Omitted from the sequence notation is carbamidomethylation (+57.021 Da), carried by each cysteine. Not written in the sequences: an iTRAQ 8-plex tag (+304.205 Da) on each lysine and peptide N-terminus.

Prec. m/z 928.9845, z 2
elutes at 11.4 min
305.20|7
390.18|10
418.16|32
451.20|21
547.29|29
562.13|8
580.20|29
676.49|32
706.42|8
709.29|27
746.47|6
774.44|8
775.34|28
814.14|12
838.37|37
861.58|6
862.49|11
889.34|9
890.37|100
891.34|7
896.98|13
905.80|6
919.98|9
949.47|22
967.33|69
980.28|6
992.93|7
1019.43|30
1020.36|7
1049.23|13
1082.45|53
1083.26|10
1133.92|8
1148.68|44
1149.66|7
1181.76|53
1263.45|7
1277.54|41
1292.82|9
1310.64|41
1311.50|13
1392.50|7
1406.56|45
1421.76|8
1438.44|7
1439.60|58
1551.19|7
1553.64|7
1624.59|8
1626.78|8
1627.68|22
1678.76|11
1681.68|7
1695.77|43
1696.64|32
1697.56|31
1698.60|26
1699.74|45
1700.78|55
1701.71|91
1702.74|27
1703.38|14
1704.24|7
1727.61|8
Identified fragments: 890.37 -> b_5, 967.33 -> y_5, 1439.60 -> y_9, 1082.45 -> y_6, 1406.56 -> b_9, 1310.64 -> y_8, 1277.54 -> b_8, 838.37 -> y_4, 676.49 -> b_3, 418.16 -> b_1, 1019.43 -> b_6, 547.29 -> b_2, 580.20 -> y_2, 775.34 -> b_4, 709.29 -> y_3, 949.47 -> y_5-18, 451.20 -> y_1, 1311.50 -> y_8 isotope, 862.49 -> a_5, 1083.26 -> y_6 isotope, 390.18 -> a_1, 919.98 -> p-18^2+, 1020.36 -> b_6 isotope, 891.34 -> b_5 isotope
Likeliest peptide: LEEVDEEEEK, very high, 99%
Mods: only the fixed ones; Mass error: +1.7 ppm; Cleavages seen: 9 of 9; Protein: ATP-dependent molecular chaperone HSP82 (HSP82, P02829); Location: 244-253; Organism: Saccharomyces cerevisiae; Observed mass: 1855.954 Da

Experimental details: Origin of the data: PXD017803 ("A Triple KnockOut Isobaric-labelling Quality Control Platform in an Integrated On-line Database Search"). Derived from Saccharomyces cerevisiae. The proteins were cleaved with trypsin. Fragmentation by CID. Expect fragment mass errors of up to 0.5 m/z.